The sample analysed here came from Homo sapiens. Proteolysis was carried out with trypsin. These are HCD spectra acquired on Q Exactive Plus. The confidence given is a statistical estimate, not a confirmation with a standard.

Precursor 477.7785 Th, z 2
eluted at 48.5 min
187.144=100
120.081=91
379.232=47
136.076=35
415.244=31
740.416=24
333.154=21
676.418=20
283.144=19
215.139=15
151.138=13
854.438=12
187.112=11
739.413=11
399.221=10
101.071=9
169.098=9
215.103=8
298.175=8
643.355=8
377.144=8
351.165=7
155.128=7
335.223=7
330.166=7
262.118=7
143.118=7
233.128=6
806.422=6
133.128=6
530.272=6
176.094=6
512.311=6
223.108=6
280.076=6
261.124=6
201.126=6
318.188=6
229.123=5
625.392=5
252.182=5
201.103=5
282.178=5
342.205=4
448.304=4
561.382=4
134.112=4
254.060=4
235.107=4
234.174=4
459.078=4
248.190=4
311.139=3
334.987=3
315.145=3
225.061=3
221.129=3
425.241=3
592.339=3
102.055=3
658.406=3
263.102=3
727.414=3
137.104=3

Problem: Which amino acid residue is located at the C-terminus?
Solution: The residue is lysine (K).

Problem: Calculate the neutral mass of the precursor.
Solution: From (m/z − 1.00728) × 2 we get 953.542 Da.

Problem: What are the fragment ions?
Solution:
- 151.138: y1 +K[Label:2H(4)]
- 298.175: y2 +M[Oxidation]
- 399.221: y3 +T
- 512.311: y4 +L
- 625.392: y5 +L
- 740.416: y6 +D
- 215.139: b2 +TL
- 330.166: b3 +D
- 133.128: y1-H2O
- 134.112: y1-NH3
- 234.174: y2-CH4SO
- 335.223: y3-CH4SO
- 448.304: y4-CH4SO
- 676.418: y6-CH4SO
- 425.241: b4-H2O
- 187.144: a2
- 342.205: int LDL

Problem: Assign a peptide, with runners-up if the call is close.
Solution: TLDLLTM[Oxidation]K[Label:2H(4)] - 99%

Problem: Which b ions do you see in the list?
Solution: b2 and b3.